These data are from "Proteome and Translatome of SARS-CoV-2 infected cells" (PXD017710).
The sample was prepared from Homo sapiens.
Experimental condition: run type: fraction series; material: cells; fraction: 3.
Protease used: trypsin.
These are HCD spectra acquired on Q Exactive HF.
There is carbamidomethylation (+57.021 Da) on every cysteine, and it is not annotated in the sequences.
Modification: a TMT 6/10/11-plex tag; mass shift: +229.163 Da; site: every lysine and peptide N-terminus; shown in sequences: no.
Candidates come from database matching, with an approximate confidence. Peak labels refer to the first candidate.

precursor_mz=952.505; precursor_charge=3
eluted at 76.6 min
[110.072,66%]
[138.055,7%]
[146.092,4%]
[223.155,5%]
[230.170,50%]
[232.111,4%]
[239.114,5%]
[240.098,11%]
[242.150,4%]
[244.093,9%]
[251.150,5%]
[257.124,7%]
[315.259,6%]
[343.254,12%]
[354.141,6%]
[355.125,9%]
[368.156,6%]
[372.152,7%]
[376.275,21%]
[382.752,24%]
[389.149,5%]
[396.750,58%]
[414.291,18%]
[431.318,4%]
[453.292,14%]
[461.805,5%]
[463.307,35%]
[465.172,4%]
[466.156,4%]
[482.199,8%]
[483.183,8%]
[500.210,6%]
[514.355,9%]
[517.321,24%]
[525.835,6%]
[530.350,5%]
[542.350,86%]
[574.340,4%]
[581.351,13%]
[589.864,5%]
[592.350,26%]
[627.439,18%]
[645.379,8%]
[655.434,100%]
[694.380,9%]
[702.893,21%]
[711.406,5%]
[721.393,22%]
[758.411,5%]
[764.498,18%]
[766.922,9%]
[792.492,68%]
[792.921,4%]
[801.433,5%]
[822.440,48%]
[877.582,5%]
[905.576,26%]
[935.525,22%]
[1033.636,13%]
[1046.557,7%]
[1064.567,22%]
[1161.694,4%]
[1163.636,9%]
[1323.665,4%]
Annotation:
mz,ion
376.28,y1
463.31,y2
592.35,y3
721.39,y4
822.44,y5
935.53,y6
1064.57,y7
1163.64,y8
1323.67,y9
343.25,b1
414.29,b2
542.35,b3
655.43,b4
792.49,b5
396.75,b5++
905.58,b6
453.29,b6++
1033.64,b7
517.32,b7++
1161.69,b8
581.35,b8++
645.38,b9++
702.89,b10++
766.92,b11++
223.16,y2-H2O++
574.34,y3-H2O
1046.56,y7-H2O
694.38,b10-NH3++
758.41,b11-NH3++
315.26,a1
514.36,a3
627.44,a4
764.50,a5
877.58,a6
242.15,internal QI
244.09,internal QD
251.15,internal IH
257.12,internal QQ
372.15,internal QQD
389.15,internal CVE
500.21,internal QQQD
110.07,imm H
230.17,intact tag
Rank 1: LAQIHIQQQDQCVEITEESK
Probability: 99%
Modifications: only the fixed ones | Elemental formula: C116[13C]8H205N31[15N]2O41S | Share of listed intensity explained: 87% | Bonds covered: 19 of 19 | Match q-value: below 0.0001 | Source protein: Dynactin subunit 3 (DCTN3, O75935) | Precursor neutral mass: 2854.493 Da | Order not fixed by the main ion series: none